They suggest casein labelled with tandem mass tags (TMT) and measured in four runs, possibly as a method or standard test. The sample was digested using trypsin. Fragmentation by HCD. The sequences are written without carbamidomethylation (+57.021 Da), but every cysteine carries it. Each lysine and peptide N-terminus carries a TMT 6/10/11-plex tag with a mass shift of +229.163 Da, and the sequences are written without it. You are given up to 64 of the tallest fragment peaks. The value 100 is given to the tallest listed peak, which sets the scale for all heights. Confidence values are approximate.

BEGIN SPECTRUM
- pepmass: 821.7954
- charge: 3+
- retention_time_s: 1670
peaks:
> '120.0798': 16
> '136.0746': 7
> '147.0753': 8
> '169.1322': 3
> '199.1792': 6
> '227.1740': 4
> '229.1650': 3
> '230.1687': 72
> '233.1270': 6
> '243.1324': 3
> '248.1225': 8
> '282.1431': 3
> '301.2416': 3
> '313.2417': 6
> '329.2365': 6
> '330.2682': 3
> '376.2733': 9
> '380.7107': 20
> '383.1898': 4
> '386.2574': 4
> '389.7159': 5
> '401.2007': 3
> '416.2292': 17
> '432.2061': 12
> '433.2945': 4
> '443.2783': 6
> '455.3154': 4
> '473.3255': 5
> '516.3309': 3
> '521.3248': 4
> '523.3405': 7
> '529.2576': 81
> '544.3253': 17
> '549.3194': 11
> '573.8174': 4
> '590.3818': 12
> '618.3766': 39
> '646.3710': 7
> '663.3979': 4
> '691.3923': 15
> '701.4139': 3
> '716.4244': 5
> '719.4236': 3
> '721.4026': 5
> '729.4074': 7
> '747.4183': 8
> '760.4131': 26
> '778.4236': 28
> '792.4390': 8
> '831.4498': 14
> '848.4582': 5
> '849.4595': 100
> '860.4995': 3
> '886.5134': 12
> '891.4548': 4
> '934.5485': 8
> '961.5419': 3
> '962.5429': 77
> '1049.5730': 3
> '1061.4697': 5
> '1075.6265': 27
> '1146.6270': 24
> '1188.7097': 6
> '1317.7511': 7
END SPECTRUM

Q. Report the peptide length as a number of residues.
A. Length: 18 residues.

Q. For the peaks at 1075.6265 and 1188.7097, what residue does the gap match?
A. With a residue mass of 113.0841, leucine or isoleucine (L/I) matches the gap of 113.0832.

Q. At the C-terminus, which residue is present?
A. It is glutamine (Q).

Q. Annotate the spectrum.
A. b6+ (849.4595); y5+ (529.2576); b7+ (962.5429); intact tag (230.1687); internal-PYK (618.3766); b5+ (778.4236); b8+ (1075.6265); b5-H2O+ (760.4131); y8+ (1146.6270); b3+ (544.3253); imm F (120.0798); b4+ (691.3923); b6-H2O+ (831.4498); y6+ (886.5134); y4+ (432.2061); a7+ (934.5485); y1+ (147.0753); internal-EPYK (747.4183); y2+ (248.1225); imm Y (136.0746); b10+ (1317.7511); b2+ (443.2783); b9+ (1188.7097); internal-LL-CO (199.1792); b1+ (329.2365); internal-YK (521.3248); internal-LL (227.1740); internal-PPST (383.1898); y8++ (573.8174); a4+ (663.3979); internal-KP (455.3154); internal-PPS (282.1431); a3+ (516.3309); y7+ (1049.5730); internal-LE (243.1324); a1+ (301.2416)

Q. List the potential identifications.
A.
- VNTFSALLLEPYKPPSTQ, 99%

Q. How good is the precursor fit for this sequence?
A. Theory gives m/z 821.8015; the error is then -7.4 ppm.

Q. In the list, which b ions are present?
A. b1, b2, b3, b4, b5, b6, b7, b8, b9 and b10.

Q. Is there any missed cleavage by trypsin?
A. None present.

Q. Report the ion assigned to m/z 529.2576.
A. Peak m/z 529.2576 -> y5+: the last 5 residues (PPSTQ), charge 1+.